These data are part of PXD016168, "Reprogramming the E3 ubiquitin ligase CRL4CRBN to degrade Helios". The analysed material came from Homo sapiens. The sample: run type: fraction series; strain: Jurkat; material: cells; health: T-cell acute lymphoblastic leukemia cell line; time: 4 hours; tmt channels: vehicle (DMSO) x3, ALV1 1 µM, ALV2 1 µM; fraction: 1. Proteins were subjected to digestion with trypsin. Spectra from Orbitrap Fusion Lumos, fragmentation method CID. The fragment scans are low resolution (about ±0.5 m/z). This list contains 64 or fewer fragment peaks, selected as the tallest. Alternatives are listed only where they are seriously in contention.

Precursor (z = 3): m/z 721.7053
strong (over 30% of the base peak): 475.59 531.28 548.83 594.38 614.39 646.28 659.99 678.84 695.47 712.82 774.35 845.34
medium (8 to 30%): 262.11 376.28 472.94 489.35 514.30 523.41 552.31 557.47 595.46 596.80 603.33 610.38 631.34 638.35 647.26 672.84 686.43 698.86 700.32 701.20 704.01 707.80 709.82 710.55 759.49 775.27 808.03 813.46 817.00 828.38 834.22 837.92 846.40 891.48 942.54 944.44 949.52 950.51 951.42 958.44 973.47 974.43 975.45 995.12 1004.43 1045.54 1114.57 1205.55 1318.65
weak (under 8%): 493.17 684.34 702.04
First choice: [TMT6plex]-LIDLEMTC[Carbamidomethyl]LAQDPTASR
Confidence: secure
Modifications: a TMT 6/10/11-plex tag on the N-terminus and carbamidomethylation on C8
Error: +1.2 ppm
Taxon: Homo sapiens
Residues the ladder does not order: L1-L4, P13-A15
Peak identities:
y_2+	262.11
y_5+	531.28
y_6+	646.28
y_7+	774.35
y_8+	845.34
y_9+	958.44
y_11++	610.38
b_4+	684.34
b_5+	813.46
b_6+	944.44
b_7+	1045.54
b_8+	1205.55
b_8++	603.33
b_9+	1318.65
b_9++	659.99
b_10++	695.47
b_11++	759.49
b_12++	817.00
b_16++	995.12
y_8-NH3+	828.38
b_8-H2O++	594.38
b_10-H2O++	686.43
b_12-H2O++	808.03
b_15-H2O++	942.54
y_6+ iso1	647.26
y_7+ iso1	775.27
y_8+ iso1	846.40